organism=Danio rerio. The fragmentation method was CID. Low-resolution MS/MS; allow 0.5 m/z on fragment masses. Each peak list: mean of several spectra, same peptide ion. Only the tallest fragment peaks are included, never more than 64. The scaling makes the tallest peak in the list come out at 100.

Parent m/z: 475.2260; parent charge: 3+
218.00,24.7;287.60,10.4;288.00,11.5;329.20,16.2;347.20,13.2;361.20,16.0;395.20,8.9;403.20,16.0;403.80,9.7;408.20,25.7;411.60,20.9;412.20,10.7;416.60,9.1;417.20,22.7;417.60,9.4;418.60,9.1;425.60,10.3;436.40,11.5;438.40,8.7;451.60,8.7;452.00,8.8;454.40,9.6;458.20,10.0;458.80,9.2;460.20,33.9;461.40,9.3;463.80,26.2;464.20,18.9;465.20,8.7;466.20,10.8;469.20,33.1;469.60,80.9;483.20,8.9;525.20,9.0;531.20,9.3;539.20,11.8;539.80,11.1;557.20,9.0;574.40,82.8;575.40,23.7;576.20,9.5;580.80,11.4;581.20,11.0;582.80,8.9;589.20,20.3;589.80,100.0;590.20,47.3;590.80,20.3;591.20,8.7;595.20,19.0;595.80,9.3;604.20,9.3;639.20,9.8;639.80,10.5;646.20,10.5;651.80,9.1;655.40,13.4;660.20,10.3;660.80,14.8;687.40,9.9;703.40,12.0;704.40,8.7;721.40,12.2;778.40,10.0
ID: NMRDEGFNIEAK
Confidence in the match: 99%
Modified residues: none; Formula: C59H94N18O21S; Backbone bonds with an ion: 8 of 11; Stretches of unproven order: R3-D4, E10-K12
Ions assigned:
y2 or a2: 218.00
y3: 347.20
y6++: 361.20
y8++: 454.40
y4: 460.20
y4 isotope: 461.40
precursor-H2O+++: 469.60
y5: 574.40
y5 isotope: 575.40
y10++: 589.80
b5: 646.20
y11++: 655.40
b6 or y6-H2O: 703.40
y6: 721.40
y7: 778.40